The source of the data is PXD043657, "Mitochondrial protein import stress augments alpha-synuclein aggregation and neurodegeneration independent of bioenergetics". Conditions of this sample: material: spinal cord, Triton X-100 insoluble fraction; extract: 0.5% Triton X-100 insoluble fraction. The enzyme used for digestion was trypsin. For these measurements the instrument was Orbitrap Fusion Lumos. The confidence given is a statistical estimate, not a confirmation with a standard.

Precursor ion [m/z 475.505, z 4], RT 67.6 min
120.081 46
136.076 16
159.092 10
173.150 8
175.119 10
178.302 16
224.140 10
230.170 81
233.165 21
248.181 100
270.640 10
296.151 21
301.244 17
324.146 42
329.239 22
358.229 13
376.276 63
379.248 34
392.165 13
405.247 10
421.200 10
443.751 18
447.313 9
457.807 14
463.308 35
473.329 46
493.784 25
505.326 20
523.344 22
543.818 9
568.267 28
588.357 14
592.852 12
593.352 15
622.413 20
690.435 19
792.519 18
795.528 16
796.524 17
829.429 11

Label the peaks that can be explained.
y1 +K[+229.1629] (376.276), y2 +P (473.329), y5^2+ +AGR (379.248), y7^2+ +ND (493.784), y9^2+ +VV (592.852), b2 +HW (324.146), b3 +P (421.200), b4 +F (568.267), a2 (296.151), int. PFM[+15.9949] (392.165), imm. F (120.081), imm. W (159.092), intact tag (230.170), y9^2+ 13C (593.352)

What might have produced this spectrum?
HWPFM[+15.9949]VVNDAGRPK[+229.1629] (prob. 0.99)

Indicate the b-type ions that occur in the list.
b2, b3 and b4.

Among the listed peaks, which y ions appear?
y1, y2, y5, y7 and y9.

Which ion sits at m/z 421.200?
mz=421.200; ion=b3; description=the first 3 residues (HWP), charge 1+

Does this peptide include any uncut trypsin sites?
Count: 0.